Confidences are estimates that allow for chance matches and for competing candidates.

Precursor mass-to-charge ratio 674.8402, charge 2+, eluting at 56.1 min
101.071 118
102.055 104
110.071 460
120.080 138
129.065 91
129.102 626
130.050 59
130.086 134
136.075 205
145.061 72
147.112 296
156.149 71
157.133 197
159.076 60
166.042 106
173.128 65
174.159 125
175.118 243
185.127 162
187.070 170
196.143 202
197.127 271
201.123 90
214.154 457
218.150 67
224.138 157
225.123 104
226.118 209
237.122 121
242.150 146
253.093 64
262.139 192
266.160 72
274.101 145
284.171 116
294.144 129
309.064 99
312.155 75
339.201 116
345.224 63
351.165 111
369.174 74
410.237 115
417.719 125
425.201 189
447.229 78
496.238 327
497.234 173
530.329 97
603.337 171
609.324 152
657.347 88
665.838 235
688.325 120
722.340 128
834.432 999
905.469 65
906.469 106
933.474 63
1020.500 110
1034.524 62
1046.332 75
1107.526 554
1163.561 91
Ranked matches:
1. QLSGEPQIAYDK [almost certain]
Modified residues: none; Matched intensity: 68%; Bonds covered: 8 of 11; From protein: Glutaminase (glsA, Q9KUR1); Location: 142-153; Protein's organism: Vibrio cholerae; Stretches of unproven order: Q1-L2, G4-E5, P6-Q7
Explained peaks: 147.11 y1 | 262.14 y2 | 425.20 y3 | 496.24 y4 | 609.32 y5 | 834.43 y7 | 417.72 y7++ | 1020.50 y9 | 1107.53 y10 | 242.15 b2 | 129.10 y1-H2O | 130.09 y1-NH3 | 224.14 b2-H2O | 225.12 b2-NH3 | 312.16 b3-NH3 | 369.17 b4-NH3 | 497.23 b5-H2O | 722.34 b7-H2O | 906.47 b9-H2O | 101.07 a1 | 214.15 a2 | 665.84 parent-H2O++ | 145.06 SG internal | 157.13 IA-CO internal | 159.08 GE-CO internal | 173.13 LS-CO internal | 185.13 IA internal | 187.07 GE internal | 201.12 LS internal | 226.12 PQ internal | 274.10 SGE internal | 339.20 PQI internal | 410.24 PQIA internal | 688.33 PQIAYD internal | 102.06 immonium E | 136.08 immonium Y

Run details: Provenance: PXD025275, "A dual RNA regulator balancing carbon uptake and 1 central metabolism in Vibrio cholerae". The sample derives from Vibrio cholerae O1 biovar El Tor str. N16961. Experimental condition: material: cell lysate immunoprecipitate; genotype: wild type with empty vector control; treatment: anti-FLAG pull-down; medium: LB; time: mid-log phase. The sample was digested using trypsin. The fragmentation method was HCD, and the measurements were made on Q Exactive Plus.